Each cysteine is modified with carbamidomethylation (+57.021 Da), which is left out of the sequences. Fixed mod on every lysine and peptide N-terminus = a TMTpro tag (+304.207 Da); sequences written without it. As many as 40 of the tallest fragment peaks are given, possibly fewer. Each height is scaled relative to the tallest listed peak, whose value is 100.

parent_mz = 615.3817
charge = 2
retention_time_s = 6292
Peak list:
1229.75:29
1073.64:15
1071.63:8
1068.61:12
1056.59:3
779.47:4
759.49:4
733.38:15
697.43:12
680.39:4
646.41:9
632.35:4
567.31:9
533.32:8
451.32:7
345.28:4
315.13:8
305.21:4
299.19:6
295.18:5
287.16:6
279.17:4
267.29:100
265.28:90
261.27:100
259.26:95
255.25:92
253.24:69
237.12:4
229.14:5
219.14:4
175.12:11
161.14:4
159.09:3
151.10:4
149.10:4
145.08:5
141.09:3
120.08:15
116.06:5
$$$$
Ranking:
1) IDLLAQPR, 90%
Molecular formula: C49[13C]7H97N13[15N]2O15
Theoretical neutral mass: 1228.7464 Da
Mass error: +2.0 ppm
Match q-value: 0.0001
Neutral mass: 1228.749 Da
Residues the ladder does not order: I1-D2, A5-P7
Assignments: [(175.12, "y1"), (697.43, "y6"), (533.32, "b2"), (646.41, "b3"), (759.49, "b4"), (680.39, "y6-NH3"), (1229.75, "prec"), (305.21, "tag ion")]

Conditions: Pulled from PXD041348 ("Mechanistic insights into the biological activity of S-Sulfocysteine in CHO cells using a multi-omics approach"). Material from Cricetulus griseus was analysed. Sample details: run type: fraction series; strain: CHO-K1 GS; material: cells; extract: tryptic peptides, high pH reversed-phase fraction; fraction: fraction 3. For digestion, trypsin was used. Which instrument? timsTOF Pro.